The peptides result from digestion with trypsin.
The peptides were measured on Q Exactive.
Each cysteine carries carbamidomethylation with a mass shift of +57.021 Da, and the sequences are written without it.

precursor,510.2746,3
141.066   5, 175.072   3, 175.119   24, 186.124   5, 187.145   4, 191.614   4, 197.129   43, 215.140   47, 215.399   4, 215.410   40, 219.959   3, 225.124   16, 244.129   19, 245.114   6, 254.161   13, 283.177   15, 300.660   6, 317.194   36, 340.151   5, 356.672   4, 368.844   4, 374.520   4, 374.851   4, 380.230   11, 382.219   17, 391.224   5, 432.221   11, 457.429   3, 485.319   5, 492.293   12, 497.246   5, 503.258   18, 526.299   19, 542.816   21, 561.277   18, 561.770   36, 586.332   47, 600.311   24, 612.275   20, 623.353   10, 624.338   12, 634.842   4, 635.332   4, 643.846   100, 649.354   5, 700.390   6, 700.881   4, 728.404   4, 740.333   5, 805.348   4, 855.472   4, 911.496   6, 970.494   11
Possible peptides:
#1 ELDSTVRKPADAAR (99%)
PTMs: none
Error: +0.9 ppm
Intensity explained: 52%
Backbone bonds with an ion: 11 of 13
Precursor neutral mass: 1527.802 Da
Residues the ladder does not order: V6-R7
Interpreted peaks:
y1 175.119
a2 215.140
b2-H2O 225.124
y6++ 300.660
y3 317.194
b3-H2O 340.151
y11+++ 391.224
y4 432.221
int TVRK 485.319
y9++ 492.293
y5 503.258
y10++ 542.816
y11++ 586.332
y6 600.311
y12-H2O++ 634.842
y12-NH3++ 635.332
y12++ 643.846
y13++ 700.390
y7 728.404
b8-H2O 911.496